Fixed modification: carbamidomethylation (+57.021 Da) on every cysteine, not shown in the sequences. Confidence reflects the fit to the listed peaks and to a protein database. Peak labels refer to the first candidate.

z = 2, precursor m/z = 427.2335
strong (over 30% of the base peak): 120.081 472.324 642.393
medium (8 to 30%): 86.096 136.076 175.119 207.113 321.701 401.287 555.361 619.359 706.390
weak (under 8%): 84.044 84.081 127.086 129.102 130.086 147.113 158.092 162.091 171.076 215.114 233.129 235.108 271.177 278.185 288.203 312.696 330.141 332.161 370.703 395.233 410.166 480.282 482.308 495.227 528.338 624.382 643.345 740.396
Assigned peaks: y1 (175.119); y2 (288.203); y3 (401.287); y4 (472.324); y5 (619.359); y6 (706.390); b2 (235.108); y1-NH3 (158.092); y2-NH3 (271.177); y5-CH4SO (555.361); y6-CH4SO (642.393); a2 (207.113); parent-CH4SO(2+) (395.233); immonium L/I (86.096); immonium F (120.081)
First choice: FSM(ox)ALLR (prob. 0.99)
Mods: oxidation on M3 | Elemental formula: C38H64N10O10S | Error: -0.4 ppm | Intensity explained: 70% | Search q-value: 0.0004 | Order not shown by the fragments: none

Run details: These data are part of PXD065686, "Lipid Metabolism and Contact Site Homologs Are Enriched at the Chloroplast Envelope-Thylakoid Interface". The material is from Lathyrus oleraceus. Protein cleavage by trypsin. Analysis was carried out on Orbitrap Eclipse.